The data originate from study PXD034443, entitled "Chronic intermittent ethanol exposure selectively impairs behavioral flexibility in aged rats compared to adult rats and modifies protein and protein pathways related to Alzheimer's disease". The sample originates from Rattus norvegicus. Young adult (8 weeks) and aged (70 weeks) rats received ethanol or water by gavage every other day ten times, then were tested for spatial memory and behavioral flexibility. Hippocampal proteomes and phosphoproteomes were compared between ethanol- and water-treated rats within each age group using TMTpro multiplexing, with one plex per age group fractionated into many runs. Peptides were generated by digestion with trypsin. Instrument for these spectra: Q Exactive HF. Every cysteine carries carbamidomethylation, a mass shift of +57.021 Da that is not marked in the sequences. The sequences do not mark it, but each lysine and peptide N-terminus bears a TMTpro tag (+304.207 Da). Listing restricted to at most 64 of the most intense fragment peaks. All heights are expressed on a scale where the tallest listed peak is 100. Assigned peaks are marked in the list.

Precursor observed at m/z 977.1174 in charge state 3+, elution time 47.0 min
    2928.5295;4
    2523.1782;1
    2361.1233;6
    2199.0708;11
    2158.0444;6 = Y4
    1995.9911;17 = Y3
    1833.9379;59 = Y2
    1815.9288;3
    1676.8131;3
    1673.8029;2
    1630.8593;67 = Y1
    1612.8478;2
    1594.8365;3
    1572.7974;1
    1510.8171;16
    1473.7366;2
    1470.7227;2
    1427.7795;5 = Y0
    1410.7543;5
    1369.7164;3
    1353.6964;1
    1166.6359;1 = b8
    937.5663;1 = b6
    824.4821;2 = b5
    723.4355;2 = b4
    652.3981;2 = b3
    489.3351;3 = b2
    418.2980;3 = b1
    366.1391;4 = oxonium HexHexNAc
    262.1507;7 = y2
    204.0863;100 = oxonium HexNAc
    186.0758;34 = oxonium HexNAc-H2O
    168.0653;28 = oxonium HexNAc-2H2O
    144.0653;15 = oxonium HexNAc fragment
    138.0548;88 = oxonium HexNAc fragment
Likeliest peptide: LAYATIN[Glycan:HexNAc5Hex3]DSR - strong, 90%
PTMs: an N-glycan of composition HexNAc5Hex3 on N7
Chemical formula: C114[13C]7H198N20[15N]2O60
Calculated monoisotopic mass: 2928.3294 Da
Explained intensity: 87%
Bonds covered: 7 of 9
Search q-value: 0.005
From protein: A-type potassium channel modulatory protein DPP6 (Dpp6, P46101)
Order not fixed by the main ion series: N7-D8, S9-R10